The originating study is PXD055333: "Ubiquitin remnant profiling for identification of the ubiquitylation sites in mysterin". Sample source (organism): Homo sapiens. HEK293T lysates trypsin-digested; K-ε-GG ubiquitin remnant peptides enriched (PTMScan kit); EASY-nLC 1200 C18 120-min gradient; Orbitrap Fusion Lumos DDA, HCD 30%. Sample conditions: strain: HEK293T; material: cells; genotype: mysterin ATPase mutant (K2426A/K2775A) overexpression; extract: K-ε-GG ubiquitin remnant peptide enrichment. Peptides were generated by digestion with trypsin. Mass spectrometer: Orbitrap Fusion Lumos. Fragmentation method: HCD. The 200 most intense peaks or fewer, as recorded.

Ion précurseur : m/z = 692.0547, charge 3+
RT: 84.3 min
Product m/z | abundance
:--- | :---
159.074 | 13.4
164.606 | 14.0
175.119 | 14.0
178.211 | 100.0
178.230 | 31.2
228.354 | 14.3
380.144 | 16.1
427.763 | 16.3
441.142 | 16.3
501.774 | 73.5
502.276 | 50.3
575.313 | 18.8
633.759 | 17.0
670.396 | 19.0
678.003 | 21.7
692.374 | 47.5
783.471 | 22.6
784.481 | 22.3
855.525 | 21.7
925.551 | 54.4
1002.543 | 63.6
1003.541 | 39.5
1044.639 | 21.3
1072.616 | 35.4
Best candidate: TRIEGLLAAFPK(+114.04)LMNTGK, 80% or TRIEGLLAAFPKLMNTGK(+114.04), 10%
The site of the modification is ambiguous.
Species: Homo sapiens
Observed mass: 2073.142 Da
Identified fragments (best match): y_8 2+ 501.774, y_8 1002.543, b_9 925.551, y_8 2+ isotope 502.276, y_8 isotope 1003.541, b_10 1072.616, b_7 783.471, b_7 isotope 784.481, b_6 670.396, y_9 2+ 575.313, b_8 2+ 427.763